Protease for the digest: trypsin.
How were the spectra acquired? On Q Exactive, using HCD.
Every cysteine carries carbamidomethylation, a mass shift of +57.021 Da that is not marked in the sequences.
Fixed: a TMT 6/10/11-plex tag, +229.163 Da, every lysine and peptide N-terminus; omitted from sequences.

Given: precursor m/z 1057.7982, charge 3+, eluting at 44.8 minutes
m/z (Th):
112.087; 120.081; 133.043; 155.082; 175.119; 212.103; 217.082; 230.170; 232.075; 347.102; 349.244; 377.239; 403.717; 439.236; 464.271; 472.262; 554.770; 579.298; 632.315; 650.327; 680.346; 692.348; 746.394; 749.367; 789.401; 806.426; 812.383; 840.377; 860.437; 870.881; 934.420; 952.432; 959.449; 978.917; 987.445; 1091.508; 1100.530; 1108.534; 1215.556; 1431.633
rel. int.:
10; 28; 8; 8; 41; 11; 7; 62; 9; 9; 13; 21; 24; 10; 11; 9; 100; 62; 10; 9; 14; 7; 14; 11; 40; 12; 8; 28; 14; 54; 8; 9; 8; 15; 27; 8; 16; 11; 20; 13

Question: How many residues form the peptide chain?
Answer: Its length is 26 residues.

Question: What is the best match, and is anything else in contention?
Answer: FSDTCFLDTDGQATCDACAPGYTGRR (prob. 0.99)

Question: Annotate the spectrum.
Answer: 112.09 is imm. R-17, 120.08 is imm. F, 133.04 is imm. C(cam), 155.08 is int(PG), 175.12 is y1, 217.08 is int(DT), 230.17 is intact tag, 232.08 is int(AC), 347.10 is int(CDA), 349.24 is a1, 377.24 is b1, 403.72 is y7^2, 439.24 is y8^2, 464.27 is b2, 472.26 is y4-17, 554.77 is y10^2, 579.30 is b3, 632.32 is int(PGYTGR), 680.35 is b4, 692.35 is y6-17, 789.40 is y7-17, 806.43 is y7, 812.38 is a5, 840.38 is b5, 860.44 is y8-17, 870.88 is y16^2, 959.45 is a6, 978.92 is y18^2, 987.45 is b6, 1091.51 is y10-17, 1100.53 is b7, 1108.53 is y10, 1215.56 is b8, 1431.63 is b10

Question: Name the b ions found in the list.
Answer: b1, b2, b3, b4, b5, b6, b7, b8 and b10.

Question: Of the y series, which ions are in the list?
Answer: y1, y7, y8, y10, y16 and y18.

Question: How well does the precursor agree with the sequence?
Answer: Calc. m/z 1057.7971, error +1.0 ppm.